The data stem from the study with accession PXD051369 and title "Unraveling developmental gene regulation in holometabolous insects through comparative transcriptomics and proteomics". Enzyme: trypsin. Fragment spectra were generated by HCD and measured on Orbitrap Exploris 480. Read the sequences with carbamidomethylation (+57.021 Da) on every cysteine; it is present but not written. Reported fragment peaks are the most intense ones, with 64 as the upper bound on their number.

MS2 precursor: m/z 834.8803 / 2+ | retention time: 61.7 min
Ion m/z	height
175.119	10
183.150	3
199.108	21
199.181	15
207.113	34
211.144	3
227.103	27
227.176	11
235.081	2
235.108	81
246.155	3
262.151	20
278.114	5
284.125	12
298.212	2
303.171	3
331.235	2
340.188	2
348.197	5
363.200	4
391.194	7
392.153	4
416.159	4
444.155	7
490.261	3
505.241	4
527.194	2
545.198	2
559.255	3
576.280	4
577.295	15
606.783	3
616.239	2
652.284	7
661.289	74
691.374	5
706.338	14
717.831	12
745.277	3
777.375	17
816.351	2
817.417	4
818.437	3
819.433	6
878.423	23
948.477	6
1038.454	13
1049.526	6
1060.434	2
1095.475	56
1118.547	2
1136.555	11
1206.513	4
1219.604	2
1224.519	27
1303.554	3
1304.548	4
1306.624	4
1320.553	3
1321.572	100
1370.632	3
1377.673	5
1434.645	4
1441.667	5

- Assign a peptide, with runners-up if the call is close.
    YALPEGCTAESVESR | 0.99

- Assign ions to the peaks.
  y1 175.12
LP-CO internal 183.15
PE-CO internal 199.11
a2 207.11
LP internal 211.14
PE internal 227.10
b2 235.11
y2 262.15
PEG internal 284.13
LPE internal 340.19
y3 391.19
PEGC internal 444.16
y4 490.26
y5 577.30
PEGCTA internal 616.24
y12-H2O++ 652.28
y12++ 661.29
y6 706.34
y13++ 717.83
y7 777.38
y8 878.42
y9 1038.45
y10 1095.48
y11-H2O 1206.51
y11 1224.52
y12-H2O 1303.55
y12-NH3 1304.55
y12 1321.57
y13 1434.65
Probably co-isolated: LIASM[+15.9949]STEQLSQTSR, 2+, precursor 834.42. Ions: b2 227.18, b3 298.21, y3 363.20, y6 691.37, y7 819.43, y8 948.48, y9 1049.53, y10 1136.56, y12 1370.63, y13 1441.67